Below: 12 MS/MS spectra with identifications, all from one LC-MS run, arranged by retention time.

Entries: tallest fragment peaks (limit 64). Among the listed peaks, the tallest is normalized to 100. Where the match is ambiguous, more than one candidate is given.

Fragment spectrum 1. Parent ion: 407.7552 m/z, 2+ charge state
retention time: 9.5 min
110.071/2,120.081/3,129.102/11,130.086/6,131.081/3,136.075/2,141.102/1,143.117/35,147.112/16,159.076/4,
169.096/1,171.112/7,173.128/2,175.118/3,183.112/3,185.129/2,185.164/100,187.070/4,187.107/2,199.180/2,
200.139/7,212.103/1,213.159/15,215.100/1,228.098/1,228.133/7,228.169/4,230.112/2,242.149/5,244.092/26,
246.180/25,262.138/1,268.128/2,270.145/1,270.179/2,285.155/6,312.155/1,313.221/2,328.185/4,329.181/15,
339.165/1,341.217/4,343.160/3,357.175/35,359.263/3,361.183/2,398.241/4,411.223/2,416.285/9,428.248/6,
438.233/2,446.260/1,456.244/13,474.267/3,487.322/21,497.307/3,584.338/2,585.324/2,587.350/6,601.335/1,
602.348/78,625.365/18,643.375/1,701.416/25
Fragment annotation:
* 147.112 = y1 +K
* 246.180 = y2 +V
* 359.263 = y3 +L
* 416.285 = y4 +G
* 487.322 = y5 +A
* 602.348 = y6 +D
* 701.416 = y7 +V
* 213.159 = b2 +LV
* 328.185 = b3 +D
* 456.244 = b5 +AG
* 129.102 = y1-H2O
* 130.086 = y1-NH3
* 228.169 = y2-H2O
* 584.338 = y6-H2O
* 585.324 = y6-NH3
* 438.233 = b5-H2O
* 185.164 = a2
* 428.248 = a5
* 143.117 = internal GL-CO
* 159.076 = internal DA-CO
* 171.112 = internal GL
* 187.070 = internal DA
* 187.107 = internal VD-CO
* 215.100 = internal VD
* 242.149 = internal AGL
* 244.092 = internal DAG
* 270.179 = internal GLV
* 341.217 = internal AGLV
* 343.160 = internal VDAG
* 357.175 = internal DAGL
First choice: LVDAGLVK (99%)
Mods: none
Backbone bonds with an ion: 7 of 7
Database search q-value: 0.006
Organism: Dictyostelium discoideum

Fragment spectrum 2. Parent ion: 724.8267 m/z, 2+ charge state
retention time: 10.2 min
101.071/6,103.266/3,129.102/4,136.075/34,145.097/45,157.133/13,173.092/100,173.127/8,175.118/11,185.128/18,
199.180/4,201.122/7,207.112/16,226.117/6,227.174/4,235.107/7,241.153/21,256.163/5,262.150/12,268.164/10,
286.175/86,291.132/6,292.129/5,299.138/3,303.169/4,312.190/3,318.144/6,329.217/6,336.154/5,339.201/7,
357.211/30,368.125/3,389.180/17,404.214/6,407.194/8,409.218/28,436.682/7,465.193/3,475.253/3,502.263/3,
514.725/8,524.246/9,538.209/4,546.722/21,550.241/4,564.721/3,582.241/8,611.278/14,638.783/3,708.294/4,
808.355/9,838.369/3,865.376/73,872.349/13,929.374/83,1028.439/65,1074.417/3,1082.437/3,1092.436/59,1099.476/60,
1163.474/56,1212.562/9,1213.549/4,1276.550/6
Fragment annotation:
* 175.118 = y1 +R
* 262.150 = y2 +S
* 409.218 = y3 +F
* 524.246 = y4 +D
* 611.278 = y5 +S
* 872.349 = y7 +M(+15.99)N
* 436.682 = y7^2
* 929.374 = y8 +G
* 465.193 = y8^2
* 1092.436 = y9 +Y
* 546.722 = y9^2
* 1163.474 = y10 +A
* 582.241 = y10^2
* 1276.550 = y11 +I
* 638.783 = y11^2
* 173.092 = b2 +TA
* 286.175 = b3 +I
* 357.211 = b4 +A
* 838.369 = b8
* 708.294 = y6-NH3
* 808.355 = y7-CH4SO
* 865.376 = y8-CH4SO
* 1028.439 = y9-CH4SO
* 1074.417 = y9-H2O
* 514.725 = y9-CH4SO^2
* 538.209 = y9-NH3^2
* 1099.476 = y10-CH4SO
* 550.241 = y10-CH4SO^2
* 1212.562 = y11-CH4SO
* 268.164 = b3-H2O
* 339.201 = b4-H2O
* 502.263 = b5-H2O
* 145.097 = a2
* 329.217 = a4
* 157.133 = internal AI-CO
* 185.128 = internal AI
* 207.112 = internal AY-CO
* 235.107 = internal AY
* 256.163 = internal AIA
* 292.129 = internal AYG
* 368.125 = internal YGM(+15.99)
* 136.075 = imm. Y
First choice: TAIAYGM(+15.99)NSDFSR (99%)
Mods: oxidation on M7
Backbone bonds with an ion: 10 of 12
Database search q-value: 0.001
Organism: Dictyostelium discoideum

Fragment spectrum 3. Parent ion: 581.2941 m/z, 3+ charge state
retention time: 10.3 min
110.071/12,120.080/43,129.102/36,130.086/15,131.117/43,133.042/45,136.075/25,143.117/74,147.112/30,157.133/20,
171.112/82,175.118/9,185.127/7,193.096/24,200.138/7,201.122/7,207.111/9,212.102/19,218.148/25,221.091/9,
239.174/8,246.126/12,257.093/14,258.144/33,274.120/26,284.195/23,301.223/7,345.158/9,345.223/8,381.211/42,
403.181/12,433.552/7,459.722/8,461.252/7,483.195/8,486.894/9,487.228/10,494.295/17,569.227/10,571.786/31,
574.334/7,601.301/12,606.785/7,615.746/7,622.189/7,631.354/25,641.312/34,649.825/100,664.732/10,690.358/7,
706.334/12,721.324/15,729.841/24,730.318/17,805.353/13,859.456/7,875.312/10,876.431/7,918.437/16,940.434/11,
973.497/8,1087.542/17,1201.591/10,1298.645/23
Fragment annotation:
* 147.112 = y1 +K
* 218.148 = y2 +A
* 381.211 = y3 +Y
* 494.295 = y4 +I
* 631.354 = y5 +H
* 859.456 = y7 +EV
* 973.497 = y8 +N
* 1087.542 = y9 +N
* 1201.591 = y10 +N
* 601.301 = y10^2
* 1298.645 = y11 +P
* 649.825 = y11^2
* 729.841 = y12^2 +C(+57.02)
* 486.894 = y12^3
* 171.112 = b2 +VA
* 284.195 = b3 +L
* 129.102 = y1-H2O
* 130.086 = y1-NH3
* 200.138 = y2-H2O
* 201.122 = y2-NH3
* 641.312 = y11-NH3^2
* 721.324 = y12-NH3^2
* 143.117 = a2
* 157.133 = internal AL-CO
* 185.127 = internal AL
* 212.102 = internal PN
* 246.126 = internal LC(+57.02)-CO
* 274.120 = internal LC(+57.02)
* 345.158 = internal ALC(+57.02)
* 569.227 = internal PNNNE
* 110.071 = imm. H
* 133.042 = imm. C(cam)
* 136.075 = imm. Y
* 487.228 = y12^3 M+1
First choice: VALC(+57.02)PNNNEVHIYAK (99%)
Mods: carbamidomethylation on C4
Backbone bonds with an ion: 12 of 14
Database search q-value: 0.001
Organism: Dictyostelium discoideum

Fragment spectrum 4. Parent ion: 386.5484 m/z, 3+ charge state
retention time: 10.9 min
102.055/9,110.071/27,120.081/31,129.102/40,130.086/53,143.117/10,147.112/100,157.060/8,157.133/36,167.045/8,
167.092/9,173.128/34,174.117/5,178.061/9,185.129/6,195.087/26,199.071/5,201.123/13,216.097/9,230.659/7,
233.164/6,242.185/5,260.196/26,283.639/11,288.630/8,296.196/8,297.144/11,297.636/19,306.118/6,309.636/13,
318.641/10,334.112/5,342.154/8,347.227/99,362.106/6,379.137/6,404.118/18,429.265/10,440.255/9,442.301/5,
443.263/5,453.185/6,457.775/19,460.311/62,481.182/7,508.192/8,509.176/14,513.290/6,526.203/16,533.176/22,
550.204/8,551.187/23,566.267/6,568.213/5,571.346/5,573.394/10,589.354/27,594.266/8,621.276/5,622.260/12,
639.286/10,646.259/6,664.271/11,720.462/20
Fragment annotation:
* 147.112 = y1 +K
* 260.196 = y2 +I
* 347.227 = y3 +S
* 174.117 = y3^2
* 460.311 = y4 +I
* 230.659 = y4^2
* 573.394 = y5 +I
* 720.462 = y6 +F
* 429.265 = y7^2 +H
* 457.775 = y8^2 +G
* 129.102 = y1-H2O
* 130.086 = y1-NH3
* 242.185 = y2-H2O
* 442.301 = y4-H2O
* 513.290 = y9-H2O^2
* 568.213 = b5-NH3
* 216.097 = a2
* 167.092 = internal GH-CO
* 173.128 = internal IS-CO
* 195.087 = internal GH
* 201.123 = internal IS
* 342.154 = internal GHF
* 102.055 = imm. E
* 110.071 = imm. H
* 120.081 = imm. F
First choice: NEGHFIISIK (99%)
Mods: none
Backbone bonds with an ion: 8 of 9
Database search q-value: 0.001
Organism: Dictyostelium discoideum

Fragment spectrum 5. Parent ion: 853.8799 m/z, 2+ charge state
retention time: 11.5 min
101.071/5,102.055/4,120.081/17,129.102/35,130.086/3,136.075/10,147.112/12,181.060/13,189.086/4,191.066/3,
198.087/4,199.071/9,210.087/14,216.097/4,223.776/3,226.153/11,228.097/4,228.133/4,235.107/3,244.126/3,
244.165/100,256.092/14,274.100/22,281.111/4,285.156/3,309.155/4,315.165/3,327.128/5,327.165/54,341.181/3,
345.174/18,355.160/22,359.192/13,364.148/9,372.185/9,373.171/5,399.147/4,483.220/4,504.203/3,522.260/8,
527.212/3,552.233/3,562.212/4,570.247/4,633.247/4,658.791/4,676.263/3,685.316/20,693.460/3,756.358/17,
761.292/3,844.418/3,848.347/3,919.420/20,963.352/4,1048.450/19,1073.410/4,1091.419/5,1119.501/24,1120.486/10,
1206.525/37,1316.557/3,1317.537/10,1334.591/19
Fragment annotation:
* 147.112 = y1 +K
* 244.165 = y2 +P
* 359.192 = y3 +D
* 522.260 = y4 +Y
* 685.316 = y5 +Y
* 756.358 = y6 +A
* 919.420 = y7 +Y
* 1048.450 = y8 +E
* 1119.501 = y9 +A
* 1206.525 = y10 +S
* 1334.591 = y11 +Q
* 274.100 = b3 +ESG
* 373.171 = b4 +V
* 129.102 = y1-H2O
* 130.086 = y1-NH3
* 226.153 = y2-H2O
* 341.181 = y3-H2O
* 1316.557 = y11-H2O
* 1317.537 = y11-NH3
* 658.791 = y11-H2O^2
* 199.071 = b2-H2O
* 256.092 = b3-H2O
* 355.160 = b4-H2O
* 483.220 = b5-H2O
* 570.247 = b6-H2O
* 102.055 = a1
* 189.086 = a2
* 345.174 = a4
* 198.087 = internal QS-H2O
* 216.097 = internal QS
* 228.133 = internal VQ
* 235.107 = internal YA
* 244.126 = internal SGV
* 285.156 = internal GVQ
* 315.165 = internal VQS
* 364.148 = internal AEY
* 372.185 = internal SGVQ
* 527.212 = internal EYAY
* 101.071 = imm. Q
* 136.075 = imm. Y
First choice: ESGVQSAEYAYYDPK (99%)
Mods: none
Backbone bonds with an ion: 12 of 14
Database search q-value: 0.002
Organism: Dictyostelium discoideum

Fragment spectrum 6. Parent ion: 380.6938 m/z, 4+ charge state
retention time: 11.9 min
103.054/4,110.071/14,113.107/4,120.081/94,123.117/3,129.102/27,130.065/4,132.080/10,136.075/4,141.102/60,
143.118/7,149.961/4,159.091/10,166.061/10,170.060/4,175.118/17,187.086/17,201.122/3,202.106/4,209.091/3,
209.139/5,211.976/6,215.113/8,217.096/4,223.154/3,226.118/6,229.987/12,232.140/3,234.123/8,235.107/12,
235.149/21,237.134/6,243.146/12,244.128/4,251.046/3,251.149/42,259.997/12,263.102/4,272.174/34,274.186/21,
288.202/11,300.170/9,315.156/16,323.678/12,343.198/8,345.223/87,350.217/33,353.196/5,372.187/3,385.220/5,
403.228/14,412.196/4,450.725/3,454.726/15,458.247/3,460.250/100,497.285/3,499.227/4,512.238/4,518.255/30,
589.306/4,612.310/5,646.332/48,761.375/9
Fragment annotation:
* 175.118 = y1 +R
* 274.186 = y2 +V
* 403.228 = y3 +E
* 518.255 = y4 +D
* 323.678 = y5^2 +K
* 761.375 = y6 +D
* 454.726 = y7^2 +F
* 512.238 = y8^2 +D
* 251.149 = b2 +IH
* 350.217 = b3 +V
* 497.285 = b4 +F
* 612.310 = b5 +D
* 385.220 = y3-H2O
* 372.187 = y6-H2O^2
* 223.154 = a2
* 499.227 = internal HVFD
* 110.071 = imm. H
* 120.081 = imm. F
First choice: IHVFDFDKDEVR (99%)
Mods: none
Backbone bonds with an ion: 10 of 11
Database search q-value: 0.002
Organism: Dictyostelium discoideum

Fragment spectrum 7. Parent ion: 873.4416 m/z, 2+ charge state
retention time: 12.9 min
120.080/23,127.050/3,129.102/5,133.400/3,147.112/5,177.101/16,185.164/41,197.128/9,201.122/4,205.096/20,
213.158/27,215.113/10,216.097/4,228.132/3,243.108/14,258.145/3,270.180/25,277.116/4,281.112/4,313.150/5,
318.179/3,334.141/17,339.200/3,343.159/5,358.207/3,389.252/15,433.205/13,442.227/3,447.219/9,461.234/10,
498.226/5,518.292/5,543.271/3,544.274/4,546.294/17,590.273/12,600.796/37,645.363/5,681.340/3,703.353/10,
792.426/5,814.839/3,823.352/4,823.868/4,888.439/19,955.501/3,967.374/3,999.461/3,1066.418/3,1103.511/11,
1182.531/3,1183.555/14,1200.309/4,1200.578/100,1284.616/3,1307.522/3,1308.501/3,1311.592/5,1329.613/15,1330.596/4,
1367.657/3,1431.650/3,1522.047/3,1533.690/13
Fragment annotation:
* 147.112 = y1 +K
* 461.234 = y4 +NAE
* 590.273 = y5 +E
* 703.353 = y6 +I
* 888.439 = y8 +GQ
* 1103.511 = y10 +SQ
* 1200.578 = y11 +P
* 600.796 = y11^2
* 1329.613 = y12 +E
* 1533.690 = y14 +GF
* 213.158 = b2 +VI
* 270.180 = b3 +G
* 546.294 = b5 +FE
* 129.102 = y1-H2O
* 258.145 = y2-H2O
* 999.461 = y9-NH3
* 543.271 = y10-H2O^2
* 1183.555 = y11-NH3
* 1311.592 = y12-H2O
* 185.164 = a2
* 518.292 = a5
* 177.101 = internal GF-CO
* 205.096 = internal GF
* 216.097 = internal SQ
* 277.116 = internal FE
* 313.150 = internal PSQ
* 318.179 = internal IGF
* 334.141 = internal GFE
* 447.219 = internal IGFE
* 498.226 = internal PSQGQ
* 120.080 = imm. F
First choice: VIGFEPSQGQIENAEK (99%)
Mods: none
Backbone bonds with an ion: 10 of 15
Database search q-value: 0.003
Organism: Dictyostelium discoideum

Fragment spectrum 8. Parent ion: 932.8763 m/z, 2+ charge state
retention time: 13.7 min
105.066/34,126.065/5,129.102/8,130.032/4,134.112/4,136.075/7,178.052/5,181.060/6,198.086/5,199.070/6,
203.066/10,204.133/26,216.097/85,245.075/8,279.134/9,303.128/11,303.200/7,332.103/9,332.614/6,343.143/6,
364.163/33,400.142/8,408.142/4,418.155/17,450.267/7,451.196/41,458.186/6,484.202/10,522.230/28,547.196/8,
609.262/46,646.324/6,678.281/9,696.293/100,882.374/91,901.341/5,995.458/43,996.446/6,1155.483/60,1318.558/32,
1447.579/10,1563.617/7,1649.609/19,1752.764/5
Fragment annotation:
* 204.133 = y2 +GK
* 364.163 = y3 +C(+57.02)
* 451.196 = y4 +S
* 522.230 = y5 +A
* 609.262 = y6 +S
* 696.293 = y7 +S
* 882.374 = y8 +W
* 995.458 = y9 +L
* 1155.483 = y10 +C(+57.02)
* 1318.558 = y11 +Y
* 1447.579 = y12 +E
* 216.097 = b2 +SQ
* 303.128 = b3 +S
* 418.155 = b4 +D
* 547.196 = b5 +E
* 129.102 = y1-H2O
* 678.281 = y7-H2O
* 198.086 = b2-H2O
* 199.070 = b2-NH3
* 400.142 = b4-H2O
* 203.066 = internal SD
* 245.075 = internal DE
* 136.075 = imm. Y
First choice: SQSDEYC(+57.02)LWSSASC(+57.02)GK (99%)
Mods: carbamidomethylation on C7 and carbamidomethylation on C14
Backbone bonds with an ion: 13 of 15
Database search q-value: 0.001
Organism: Dictyostelium discoideum

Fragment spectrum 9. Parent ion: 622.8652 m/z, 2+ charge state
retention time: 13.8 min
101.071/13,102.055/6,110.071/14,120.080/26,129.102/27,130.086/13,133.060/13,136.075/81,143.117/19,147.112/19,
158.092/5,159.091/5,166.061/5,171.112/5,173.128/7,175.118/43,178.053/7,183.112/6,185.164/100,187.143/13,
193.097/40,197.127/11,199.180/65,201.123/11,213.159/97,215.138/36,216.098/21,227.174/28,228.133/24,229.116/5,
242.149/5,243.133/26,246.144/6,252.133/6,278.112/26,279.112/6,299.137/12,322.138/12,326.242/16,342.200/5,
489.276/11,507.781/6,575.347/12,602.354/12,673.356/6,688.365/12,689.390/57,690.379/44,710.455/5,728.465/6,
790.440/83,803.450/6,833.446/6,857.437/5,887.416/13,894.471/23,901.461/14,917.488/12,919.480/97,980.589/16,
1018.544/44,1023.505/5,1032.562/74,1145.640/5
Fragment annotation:
* 175.118 = y1 +R
* 489.276 = y4 +NSI
* 602.354 = y5 +I
* 689.390 = y6 +S
* 790.440 = y7 +T
* 919.480 = y8 +E
* 1032.562 = y9 +I
* 1145.640 = y10 +L
* 213.159 = b2 +VL
* 326.242 = b3 +I
* 158.092 = y1-NH3
* 507.781 = y9-H2O^2
* 185.164 = a2
* 173.128 = internal SI-CO
* 183.112 = internal SI-H2O
* 199.180 = internal LI-CO
* 201.123 = internal SI
* 215.138 = internal IE-CO
* 227.174 = internal LI
* 228.133 = internal IN
* 243.133 = internal IE
* 102.055 = imm. E
First choice: VLIETSINSIR (99%)
Mods: none
Backbone bonds with an ion: 8 of 10
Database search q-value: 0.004
Organism: Dictyostelium discoideum

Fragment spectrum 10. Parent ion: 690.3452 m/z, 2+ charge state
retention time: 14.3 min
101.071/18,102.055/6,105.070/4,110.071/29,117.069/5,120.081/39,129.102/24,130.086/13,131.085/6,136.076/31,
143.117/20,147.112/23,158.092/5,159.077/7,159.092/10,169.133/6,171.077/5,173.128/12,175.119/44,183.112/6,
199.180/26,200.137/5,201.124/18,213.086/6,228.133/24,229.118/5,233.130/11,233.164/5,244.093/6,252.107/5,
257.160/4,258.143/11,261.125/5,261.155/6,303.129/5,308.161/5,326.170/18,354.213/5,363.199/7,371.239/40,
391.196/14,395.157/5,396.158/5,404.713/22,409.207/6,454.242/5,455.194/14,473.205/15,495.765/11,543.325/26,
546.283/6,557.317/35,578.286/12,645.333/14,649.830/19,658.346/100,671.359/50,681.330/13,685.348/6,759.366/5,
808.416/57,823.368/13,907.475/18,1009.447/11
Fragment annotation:
* 175.119 = y1 +R
* 371.239 = y3 +PV
* 557.317 = y4 +W
* 671.359 = y5 +N
* 808.416 = y6 +H
* 404.713 = y6^2
* 907.475 = y7 +V
* 454.242 = y7^2
* 578.286 = y9^2 +TM(+15.99)
* 326.170 = b3 +(-17.03)-QLT
* 473.205 = b4 +M(+15.99)
* 823.368 = b7 +VHN
* 1009.447 = b8 +W
* 158.092 = y1-NH3
* 257.160 = y2-NH3
* 354.213 = y3-NH3
* 308.161 = b3-H2O
* 409.207 = b4-CH4SO
* 455.194 = b4-H2O
* 645.333 = b6-CH4SO
* 658.346 = precursor-CH4SO^2
* 681.330 = precursor-H2O^2
* 252.107 = internal HN
* 101.071 = imm. Q
* 110.071 = imm. H
* 159.092 = imm. W
First choice: (-17.03)-QLTM(+15.99)VHNWPVR (99%)
Mods: cyclisation to pyroglutamate on the N-terminus and oxidation on M4
Backbone bonds with an ion: 8 of 10
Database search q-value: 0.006
Organism: Dictyostelium discoideum

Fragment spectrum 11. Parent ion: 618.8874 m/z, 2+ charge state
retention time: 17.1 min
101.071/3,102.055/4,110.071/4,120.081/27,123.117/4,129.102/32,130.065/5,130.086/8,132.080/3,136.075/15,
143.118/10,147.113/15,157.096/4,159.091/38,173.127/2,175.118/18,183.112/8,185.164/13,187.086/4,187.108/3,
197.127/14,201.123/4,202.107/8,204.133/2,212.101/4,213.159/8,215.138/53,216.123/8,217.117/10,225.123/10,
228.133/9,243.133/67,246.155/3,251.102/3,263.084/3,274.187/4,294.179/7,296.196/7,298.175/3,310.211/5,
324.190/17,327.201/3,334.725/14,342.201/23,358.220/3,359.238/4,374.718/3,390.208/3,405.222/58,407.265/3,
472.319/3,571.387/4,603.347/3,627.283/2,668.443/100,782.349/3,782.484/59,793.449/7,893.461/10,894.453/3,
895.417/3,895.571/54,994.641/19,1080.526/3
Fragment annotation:
* 175.118 = y1 +R
* 246.155 = y2 +A
* 359.238 = y3 +I
* 472.319 = y4 +I
* 571.387 = y5 +V
* 668.443 = y6 +P
* 334.725 = y6^2
* 782.484 = y7 +N
* 895.571 = y8 +L
* 994.641 = y9 +V
* 243.133 = b2 +EL
* 342.201 = b3 +V
* 225.123 = b2-H2O
* 324.190 = b3-H2O
* 102.055 = a1
* 215.138 = a2
* 185.164 = internal LV-CO
* 197.127 = internal PV
* 212.101 = internal NP
* 213.159 = internal LV
* 228.133 = internal LN
* 310.211 = internal PVI
* 327.201 = internal VLN
First choice: ELVLNPVIIAR (99%)
Mods: none
Backbone bonds with an ion: 9 of 10
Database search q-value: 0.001
Organism: Dictyostelium discoideum

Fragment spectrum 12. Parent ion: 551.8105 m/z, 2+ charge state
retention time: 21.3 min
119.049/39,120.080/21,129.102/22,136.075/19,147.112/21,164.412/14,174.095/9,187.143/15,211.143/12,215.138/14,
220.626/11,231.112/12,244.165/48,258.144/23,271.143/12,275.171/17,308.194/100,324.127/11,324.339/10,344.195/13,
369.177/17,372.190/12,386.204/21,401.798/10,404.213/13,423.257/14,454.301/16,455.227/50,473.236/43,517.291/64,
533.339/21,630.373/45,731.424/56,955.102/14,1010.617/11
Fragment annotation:
* 147.112 = y1 +K
* 275.171 = y2 +Q
* 404.213 = y3 +E
* 517.291 = y4 +L
* 630.373 = y5 +I
* 731.424 = y6 +T
* 372.190 = b3 +(-17.03)-QFI
* 473.236 = b4 +T
* 129.102 = y1-H2O
* 258.144 = y2-NH3
* 386.204 = y3-H2O
* 455.227 = b4-H2O
* 231.112 = a2
* 344.195 = a3
* 187.143 = internal IT-CO
* 215.138 = internal IT
* 120.080 = imm. F
First choice: (-17.03)-QFITILEQK (99%)
Mods: cyclisation to pyroglutamate on the N-terminus
Backbone bonds with an ion: 6 of 8
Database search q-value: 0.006
Organism: Dictyostelium discoideum

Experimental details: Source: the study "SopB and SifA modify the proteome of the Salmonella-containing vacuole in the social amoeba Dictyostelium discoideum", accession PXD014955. Species listed for the study: Dictyostelium discoideum and Salmonella enterica subsp. enterica serovar Typhimurium str. 14028S. Vacuole-enriched fractions run on NuPAGE 4-12% gel, each lane cut into 10 slices, reduced, alkylated, in-gel trypsin digestion, C18 desalting; nano-LC (EASY-nLC 1000, 15 cm C18, 30 min gradient) on Q Exactive Plus, DDA top-10 HCD. Conditions of this sample: fraction: gel slice 7. For digestion, trypsin was used. Peptide fragmentation: HCD.